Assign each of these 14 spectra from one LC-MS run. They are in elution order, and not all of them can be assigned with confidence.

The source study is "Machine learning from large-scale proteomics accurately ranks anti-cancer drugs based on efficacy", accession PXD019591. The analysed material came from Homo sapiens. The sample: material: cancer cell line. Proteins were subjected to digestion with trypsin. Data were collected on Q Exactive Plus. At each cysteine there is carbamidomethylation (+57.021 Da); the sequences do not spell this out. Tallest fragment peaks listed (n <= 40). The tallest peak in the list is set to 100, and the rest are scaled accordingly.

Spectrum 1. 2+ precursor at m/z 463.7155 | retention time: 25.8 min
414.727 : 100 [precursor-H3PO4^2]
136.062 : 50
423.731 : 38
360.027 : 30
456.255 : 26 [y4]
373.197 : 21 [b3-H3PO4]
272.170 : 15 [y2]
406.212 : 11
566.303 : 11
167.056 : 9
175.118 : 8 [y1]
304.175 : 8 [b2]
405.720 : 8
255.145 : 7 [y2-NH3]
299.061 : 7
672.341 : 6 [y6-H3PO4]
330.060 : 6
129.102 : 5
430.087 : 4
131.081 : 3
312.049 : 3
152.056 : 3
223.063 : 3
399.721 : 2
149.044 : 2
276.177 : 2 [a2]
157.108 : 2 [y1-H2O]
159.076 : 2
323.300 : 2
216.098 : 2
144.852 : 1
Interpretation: RFS[+79.9663]PSPR
Probability correct: 98%
Share of listed intensity explained: 49%

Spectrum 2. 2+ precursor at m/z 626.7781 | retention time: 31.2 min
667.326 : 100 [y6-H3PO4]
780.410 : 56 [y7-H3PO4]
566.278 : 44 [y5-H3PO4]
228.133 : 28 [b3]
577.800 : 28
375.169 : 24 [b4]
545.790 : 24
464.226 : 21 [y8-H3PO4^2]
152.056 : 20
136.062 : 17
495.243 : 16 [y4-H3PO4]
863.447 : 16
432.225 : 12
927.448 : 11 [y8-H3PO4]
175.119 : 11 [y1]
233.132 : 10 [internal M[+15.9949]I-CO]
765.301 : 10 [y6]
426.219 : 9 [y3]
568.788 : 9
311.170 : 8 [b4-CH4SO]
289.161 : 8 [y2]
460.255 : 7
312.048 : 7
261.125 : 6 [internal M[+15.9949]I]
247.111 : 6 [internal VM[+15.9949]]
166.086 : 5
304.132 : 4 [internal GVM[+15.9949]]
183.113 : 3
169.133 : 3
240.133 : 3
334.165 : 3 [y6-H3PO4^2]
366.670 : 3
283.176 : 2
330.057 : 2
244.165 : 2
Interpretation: AGVM[+15.9949]ITAS[+79.9663]HNR
Probability correct: 99%
Share of listed intensity explained: 70%

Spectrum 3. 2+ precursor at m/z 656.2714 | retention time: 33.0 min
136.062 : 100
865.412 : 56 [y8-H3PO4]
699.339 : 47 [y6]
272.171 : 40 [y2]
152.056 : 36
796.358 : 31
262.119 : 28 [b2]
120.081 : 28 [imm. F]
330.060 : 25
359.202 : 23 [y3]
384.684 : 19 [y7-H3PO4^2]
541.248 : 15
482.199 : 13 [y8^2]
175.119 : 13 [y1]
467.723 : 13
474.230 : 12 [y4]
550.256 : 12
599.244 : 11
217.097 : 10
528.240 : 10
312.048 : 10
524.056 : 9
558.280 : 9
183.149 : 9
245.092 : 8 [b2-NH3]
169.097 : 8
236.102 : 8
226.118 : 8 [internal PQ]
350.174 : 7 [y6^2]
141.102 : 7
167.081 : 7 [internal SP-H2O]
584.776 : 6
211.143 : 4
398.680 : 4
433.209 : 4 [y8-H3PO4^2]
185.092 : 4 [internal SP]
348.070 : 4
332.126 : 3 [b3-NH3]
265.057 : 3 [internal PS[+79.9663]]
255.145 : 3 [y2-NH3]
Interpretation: FNSPS[+79.9663]PQDSPR
Probability correct: 99%
Share of listed intensity explained: 49%

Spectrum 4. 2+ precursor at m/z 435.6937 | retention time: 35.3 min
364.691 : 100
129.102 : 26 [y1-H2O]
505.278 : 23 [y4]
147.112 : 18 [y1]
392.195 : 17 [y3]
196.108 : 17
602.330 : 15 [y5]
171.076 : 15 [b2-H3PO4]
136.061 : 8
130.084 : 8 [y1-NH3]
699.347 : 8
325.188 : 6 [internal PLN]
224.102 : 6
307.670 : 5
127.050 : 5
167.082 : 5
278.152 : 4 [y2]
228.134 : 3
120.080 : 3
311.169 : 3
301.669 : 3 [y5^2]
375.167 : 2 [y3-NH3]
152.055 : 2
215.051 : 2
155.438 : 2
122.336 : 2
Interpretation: TS[+79.9663]PLNMK
Probability correct: 85%
Competing matches: T[+79.9663]SPLNMK (confidence 10%)
Same sequence; the site is what is uncertain.
Share of listed intensity explained: 44%

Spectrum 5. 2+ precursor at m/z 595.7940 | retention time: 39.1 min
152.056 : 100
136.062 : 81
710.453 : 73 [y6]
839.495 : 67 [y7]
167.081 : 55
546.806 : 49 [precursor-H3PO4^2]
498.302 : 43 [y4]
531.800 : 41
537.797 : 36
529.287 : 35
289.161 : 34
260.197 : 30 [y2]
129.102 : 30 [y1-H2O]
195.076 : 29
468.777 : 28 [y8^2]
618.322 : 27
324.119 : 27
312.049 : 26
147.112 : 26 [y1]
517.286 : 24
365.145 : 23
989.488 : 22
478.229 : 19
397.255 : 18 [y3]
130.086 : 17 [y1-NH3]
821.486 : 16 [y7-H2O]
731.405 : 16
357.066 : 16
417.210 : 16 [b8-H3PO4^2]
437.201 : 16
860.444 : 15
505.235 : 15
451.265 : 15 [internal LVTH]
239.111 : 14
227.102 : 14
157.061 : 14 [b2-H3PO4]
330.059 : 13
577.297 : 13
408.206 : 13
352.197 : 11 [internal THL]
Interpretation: SS[+79.9663]PELVTHLK
Probability correct: 60%
Competing matches: S[+79.9663]SPELVTHLK (confidence 40%)
Same sequence; the site is what is uncertain.

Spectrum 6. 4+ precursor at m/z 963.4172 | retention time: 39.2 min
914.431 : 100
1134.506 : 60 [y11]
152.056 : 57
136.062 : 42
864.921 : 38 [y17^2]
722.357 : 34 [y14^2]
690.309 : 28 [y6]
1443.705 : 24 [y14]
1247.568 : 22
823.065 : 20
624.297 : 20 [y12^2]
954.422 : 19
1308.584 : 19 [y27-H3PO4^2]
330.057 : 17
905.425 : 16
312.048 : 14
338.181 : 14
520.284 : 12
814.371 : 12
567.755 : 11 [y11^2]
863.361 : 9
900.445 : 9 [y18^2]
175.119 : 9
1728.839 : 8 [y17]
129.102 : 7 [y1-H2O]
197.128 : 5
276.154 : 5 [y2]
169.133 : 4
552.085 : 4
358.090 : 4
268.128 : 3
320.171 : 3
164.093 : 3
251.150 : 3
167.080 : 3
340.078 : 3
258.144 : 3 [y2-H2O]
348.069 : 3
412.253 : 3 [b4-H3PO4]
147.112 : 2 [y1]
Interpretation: KTS[+79.9663]IKSHMSGS[+79.9663]PGPGGS[+79.9663]NTAPSTPVIGGSDKPGMEEK
Probability correct: 10%
Competing matches: KTS[+79.9663]IKSHMS[+79.9663]GS[+79.9663]PGPGGSNTAPSTPVIGGSDKPGMEEK (confidence 10%); KTS[+79.9663]IKS[+79.9663]HMSGS[+79.9663]PGPGGSNTAPSTPVIGGSDKPGMEEK (confidence 10%); KT[+79.9663]SIKSHMSGS[+79.9663]PGPGGS[+79.9663]NTAPSTPVIGGSDKPGMEEK (confidence 5%); none of these (confidence 65%)
Same sequence; the site is what is uncertain.

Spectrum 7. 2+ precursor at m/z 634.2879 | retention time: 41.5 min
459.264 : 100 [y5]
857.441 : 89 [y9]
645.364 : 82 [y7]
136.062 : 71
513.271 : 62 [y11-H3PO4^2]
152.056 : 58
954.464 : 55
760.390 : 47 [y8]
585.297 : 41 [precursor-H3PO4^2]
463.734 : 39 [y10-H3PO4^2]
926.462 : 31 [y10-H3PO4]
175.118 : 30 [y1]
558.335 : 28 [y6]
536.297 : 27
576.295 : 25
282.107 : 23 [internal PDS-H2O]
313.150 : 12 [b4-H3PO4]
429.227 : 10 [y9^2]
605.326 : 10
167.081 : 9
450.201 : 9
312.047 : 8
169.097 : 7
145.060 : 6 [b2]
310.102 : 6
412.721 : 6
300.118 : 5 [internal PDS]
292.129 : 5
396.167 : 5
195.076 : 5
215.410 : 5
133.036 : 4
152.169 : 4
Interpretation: GSVS[+79.9663]PDSVGGGLR
Probability correct: 99%
Share of listed intensity explained: 66%

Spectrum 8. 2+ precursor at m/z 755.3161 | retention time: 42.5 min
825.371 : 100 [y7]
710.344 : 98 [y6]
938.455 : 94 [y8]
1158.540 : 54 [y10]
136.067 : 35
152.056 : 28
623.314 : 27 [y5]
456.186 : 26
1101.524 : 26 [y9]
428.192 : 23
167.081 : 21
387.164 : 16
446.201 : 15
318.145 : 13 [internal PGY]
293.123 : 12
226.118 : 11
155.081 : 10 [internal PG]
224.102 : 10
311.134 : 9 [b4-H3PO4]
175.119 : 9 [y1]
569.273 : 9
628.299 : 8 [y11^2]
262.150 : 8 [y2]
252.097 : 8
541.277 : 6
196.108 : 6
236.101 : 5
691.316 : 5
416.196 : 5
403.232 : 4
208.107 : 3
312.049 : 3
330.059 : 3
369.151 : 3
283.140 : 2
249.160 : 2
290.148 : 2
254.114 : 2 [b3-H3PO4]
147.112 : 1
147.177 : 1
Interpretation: SS[+79.9663]PGYIDSPTYSR
Probability correct: 60%
Competing matches: S[+79.9663]SPGYIDSPTYSR (confidence 40%)
Same sequence; the site is what is uncertain.

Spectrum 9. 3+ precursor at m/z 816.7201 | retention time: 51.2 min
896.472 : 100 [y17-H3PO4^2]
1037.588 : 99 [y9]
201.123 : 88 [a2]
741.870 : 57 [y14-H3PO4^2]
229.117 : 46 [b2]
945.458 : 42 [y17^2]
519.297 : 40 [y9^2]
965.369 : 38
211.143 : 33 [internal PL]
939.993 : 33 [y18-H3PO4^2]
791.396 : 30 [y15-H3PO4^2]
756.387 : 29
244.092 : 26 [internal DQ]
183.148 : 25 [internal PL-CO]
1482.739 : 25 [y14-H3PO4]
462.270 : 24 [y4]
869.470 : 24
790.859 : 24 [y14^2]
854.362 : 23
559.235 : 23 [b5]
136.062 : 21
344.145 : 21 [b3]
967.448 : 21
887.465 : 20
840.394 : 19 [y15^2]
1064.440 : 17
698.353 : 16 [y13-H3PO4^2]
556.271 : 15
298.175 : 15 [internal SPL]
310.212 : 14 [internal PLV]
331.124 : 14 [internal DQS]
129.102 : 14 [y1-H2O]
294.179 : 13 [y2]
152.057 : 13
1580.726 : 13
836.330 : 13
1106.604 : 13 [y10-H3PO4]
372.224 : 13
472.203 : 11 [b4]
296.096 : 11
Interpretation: DLDQSPLVSSSDS[+79.9663]PPRPQPAFK
Probability correct: 80%
Competing matches: DLDQSPLVSSS[+79.9663]DSPPRPQPAFK (confidence 10%); DLDQSPLVSS[+79.9663]SDSPPRPQPAFK (confidence 5%)
Same sequence; the site is what is uncertain.

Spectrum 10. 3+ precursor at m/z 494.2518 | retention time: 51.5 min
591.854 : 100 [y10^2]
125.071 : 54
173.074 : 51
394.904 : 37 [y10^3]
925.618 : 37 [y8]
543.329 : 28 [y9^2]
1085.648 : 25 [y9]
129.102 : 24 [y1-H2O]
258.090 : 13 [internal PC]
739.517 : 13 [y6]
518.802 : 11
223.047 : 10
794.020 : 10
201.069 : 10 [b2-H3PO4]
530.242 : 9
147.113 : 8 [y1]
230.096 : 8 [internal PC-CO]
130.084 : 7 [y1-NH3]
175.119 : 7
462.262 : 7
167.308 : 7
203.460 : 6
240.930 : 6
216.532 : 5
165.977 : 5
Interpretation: S[+79.9663]MPCSVIRPILK
Probability correct: 90%
Share of listed intensity explained: 62%

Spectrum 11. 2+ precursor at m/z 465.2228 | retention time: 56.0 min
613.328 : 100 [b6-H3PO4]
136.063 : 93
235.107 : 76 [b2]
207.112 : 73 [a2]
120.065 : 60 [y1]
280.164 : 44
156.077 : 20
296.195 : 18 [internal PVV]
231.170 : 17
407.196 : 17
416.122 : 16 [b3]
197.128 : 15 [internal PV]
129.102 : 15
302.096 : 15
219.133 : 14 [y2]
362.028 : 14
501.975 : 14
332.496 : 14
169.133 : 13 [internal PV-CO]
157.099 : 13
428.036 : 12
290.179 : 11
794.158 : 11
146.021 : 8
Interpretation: AYT[+79.9663]PVVVT
Probability correct: 98%
Share of listed intensity explained: 55%

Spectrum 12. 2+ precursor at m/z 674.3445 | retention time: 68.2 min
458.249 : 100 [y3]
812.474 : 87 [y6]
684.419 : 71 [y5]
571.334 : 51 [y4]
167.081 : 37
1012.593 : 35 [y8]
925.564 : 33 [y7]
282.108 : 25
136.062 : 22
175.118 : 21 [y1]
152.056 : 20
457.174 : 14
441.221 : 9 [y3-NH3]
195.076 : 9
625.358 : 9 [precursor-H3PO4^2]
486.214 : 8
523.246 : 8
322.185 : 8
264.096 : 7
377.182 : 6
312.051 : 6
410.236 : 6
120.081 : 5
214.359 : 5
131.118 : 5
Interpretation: AS[+79.9663]PSLQLLPWR
Probability correct: 99%
Share of listed intensity explained: 68%

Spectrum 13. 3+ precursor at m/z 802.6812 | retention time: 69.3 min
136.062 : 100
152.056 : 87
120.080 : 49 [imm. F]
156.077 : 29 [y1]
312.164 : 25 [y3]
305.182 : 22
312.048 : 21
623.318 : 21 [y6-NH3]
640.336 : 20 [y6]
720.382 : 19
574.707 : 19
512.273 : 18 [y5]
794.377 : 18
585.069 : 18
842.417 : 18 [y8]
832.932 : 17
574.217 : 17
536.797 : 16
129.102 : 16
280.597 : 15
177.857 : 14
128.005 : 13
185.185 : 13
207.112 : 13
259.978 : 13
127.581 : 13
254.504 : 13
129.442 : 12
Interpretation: GFS[+79.9663]FVAITSDDESQAMQTVGVH
Probability correct: 25%
Competing matches: GFSFVAITSDDES[+79.9663]QAMQTVGVH (confidence 15%); GFSFVAITS[+79.9663]DDESQAMQTVGVH (confidence 10%); GFSFVAIT[+79.9663]SDDESQAMQTVGVH (confidence 5%); none of these (confidence 45%)
Same sequence; the site is what is uncertain.

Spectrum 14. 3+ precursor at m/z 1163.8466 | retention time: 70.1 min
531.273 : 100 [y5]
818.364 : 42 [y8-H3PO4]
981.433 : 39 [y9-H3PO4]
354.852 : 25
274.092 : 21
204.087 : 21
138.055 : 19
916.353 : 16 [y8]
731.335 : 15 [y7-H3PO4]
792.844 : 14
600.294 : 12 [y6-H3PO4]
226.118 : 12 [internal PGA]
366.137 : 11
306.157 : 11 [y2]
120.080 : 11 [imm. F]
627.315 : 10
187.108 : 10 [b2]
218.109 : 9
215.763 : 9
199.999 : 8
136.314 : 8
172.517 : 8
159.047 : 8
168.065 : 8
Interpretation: VSQTPIAAGTGPNFSLSDLESSSYYSMS[+79.9663]PGAMR with an M+1 precursor
Probability correct: 60%
Competing matches: none of these (confidence 40%)